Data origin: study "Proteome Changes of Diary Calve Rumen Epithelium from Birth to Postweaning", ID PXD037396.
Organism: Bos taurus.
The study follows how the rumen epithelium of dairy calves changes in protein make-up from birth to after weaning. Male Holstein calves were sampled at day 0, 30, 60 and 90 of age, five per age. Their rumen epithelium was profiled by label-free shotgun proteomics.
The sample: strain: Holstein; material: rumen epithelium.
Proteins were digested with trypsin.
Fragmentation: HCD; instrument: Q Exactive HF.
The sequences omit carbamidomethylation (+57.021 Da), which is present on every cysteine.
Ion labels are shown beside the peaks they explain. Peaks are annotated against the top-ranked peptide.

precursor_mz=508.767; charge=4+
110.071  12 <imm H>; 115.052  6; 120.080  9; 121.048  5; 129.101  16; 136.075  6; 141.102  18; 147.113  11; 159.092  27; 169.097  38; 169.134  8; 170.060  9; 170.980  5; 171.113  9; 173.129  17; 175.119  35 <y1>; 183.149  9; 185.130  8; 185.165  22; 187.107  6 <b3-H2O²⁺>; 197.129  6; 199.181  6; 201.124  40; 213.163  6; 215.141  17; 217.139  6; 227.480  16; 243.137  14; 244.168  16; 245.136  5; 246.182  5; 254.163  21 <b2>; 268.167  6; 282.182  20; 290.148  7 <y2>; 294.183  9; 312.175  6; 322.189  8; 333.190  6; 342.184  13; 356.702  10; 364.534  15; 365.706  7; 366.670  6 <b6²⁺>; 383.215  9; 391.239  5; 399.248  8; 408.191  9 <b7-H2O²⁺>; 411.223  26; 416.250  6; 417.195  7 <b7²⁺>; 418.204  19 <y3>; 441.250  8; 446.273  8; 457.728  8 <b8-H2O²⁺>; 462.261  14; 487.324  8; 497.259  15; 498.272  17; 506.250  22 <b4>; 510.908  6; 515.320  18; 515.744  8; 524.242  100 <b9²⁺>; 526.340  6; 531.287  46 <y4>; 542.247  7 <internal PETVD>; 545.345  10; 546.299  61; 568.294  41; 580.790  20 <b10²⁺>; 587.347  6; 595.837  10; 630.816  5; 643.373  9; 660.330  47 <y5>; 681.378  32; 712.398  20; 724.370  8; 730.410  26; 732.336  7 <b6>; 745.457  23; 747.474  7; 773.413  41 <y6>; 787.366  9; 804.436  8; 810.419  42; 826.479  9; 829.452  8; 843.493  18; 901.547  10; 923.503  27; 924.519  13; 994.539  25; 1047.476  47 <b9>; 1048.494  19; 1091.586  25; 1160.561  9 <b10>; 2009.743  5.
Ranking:
#1 RPHDPETVDLVLELQDR	secure
Monoisotopic mass: 2031.0385 Da | Explained intensity: 30% | Protein: Trichohyalin (TCHH, A0A3Q1LZM5) | Residues: 47-63 | Organism: Bos taurus
Likely interfering peptide: KISSVQSIVPALEIANAHR (4+, m/z 509.04): y2 312.175, y3 383.215, b4 416.250, y4 497.259, b5 515.320, y5 568.294, b6 643.373, y6 681.378, b7 730.410, y7 810.419, b8 843.493, y8 923.503, y9 994.539, y10 1091.586